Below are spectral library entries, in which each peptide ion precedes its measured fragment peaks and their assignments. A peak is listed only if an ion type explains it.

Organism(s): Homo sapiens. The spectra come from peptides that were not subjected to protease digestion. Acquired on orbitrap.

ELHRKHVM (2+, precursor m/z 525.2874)
84.081 4 Imm-K-NH3
86.097 2 Imm-L/I
104.053 1 Imm-M
110.072 7 Imm-H
150.059 2 y1+
215.139 5 a2+
249.126 4 y2+
380.194 2 b3+
386.187 6 y3+
536.294 1 b4+
646.379 3 b5-H2O+
664.391 11 b5+
670.381 5 y5+
783.436 31 b6-H2O+
801.447 12 b6+
807.440 23 y6+
872.521 25 a7+
882.506 22 b7-H2O+
900.516 28 b7+
1049.566 100 p+
Match probability: 99%

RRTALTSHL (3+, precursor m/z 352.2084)
86.097 100 Imm-L/I
110.072 67 Imm-H
132.102 20 y1+
157.108 3 b2++
269.161 4 y2+
453.257 2 b8-H2O++
457.239 2 y4+
468.267 2 b4-NH3+
699.422 9 b6+
758.462 34 a7+
768.443 35 b7-H2O+
786.458 52 b7+
895.522 98 a8+
923.516 29 b8+
Match probability: 99%

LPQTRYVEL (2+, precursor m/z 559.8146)
86.097 67 Imm-L/I
101.071 13 Imm-Q
102.055 8 Imm-E
132.102 27 y1+
136.076 24 Imm-Y
183.149 8 a2+
201.123 7 int. VE-CO
211.144 4 b2+
229.118 4 int. VE
243.134 35 y2-H2O+
261.145 3 y2+
429.747 2 b7++
550.811 2 p-H2O++
596.354 2 b5+
662.351 33 y5-NH3+
679.379 2 y5+
745.400 17 int. PQTRYV
759.413 7 b6+
780.424 18 y6+
830.491 14 a7+
841.450 3 b7-NH3+
858.480 23 b7+
890.467 2 y7-H2O+
891.464 5 y7-NH3+
908.484 32 y7+
987.540 29 b8+
1005.535 100 y8+
Match probability: 99%

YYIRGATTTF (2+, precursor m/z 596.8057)
86.097 26 Imm-L/I
120.081 75 Imm-F
136.076 100 Imm-Y
166.087 47 y1+
175.108 4 int. TT-CO
185.093 9 int. TT-H2O
203.103 7 int. TT
249.125 8 y2-H2O+
267.135 39 y2+
299.140 42 a2+
327.135 13 b2+
579.295 4 b4-NH3+
696.385 6 a6+
724.378 11 b6+
753.392 3 y7+
797.432 3 a7+
807.418 7 b7-H2O+
825.429 23 b7+
866.475 29 y8+
898.485 13 a8+
908.462 45 b8-H2O+
926.475 39 b8+
999.526 19 a9+
1009.512 24 b9-H2O+
1027.522 37 b9+
1029.535 2 y9+
Match probability: 99%

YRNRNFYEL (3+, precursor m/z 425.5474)
102.056 8 Imm-E
120.082 17 Imm-F
132.103 29 y1+
136.076 29 Imm-Y
243.135 6 y2-H2O+
417.707 1 b6-NH3++
499.236 1 b7-NH3++
687.334 2 b5-NH3+
704.362 15 b5+
823.436 36 a6+
834.401 5 b6-NH3+
851.428 33 b6+
986.499 75 a7+
1014.494 40 b7+
1115.543 100 a8+
1143.538 54 b8+
Match probability: 98%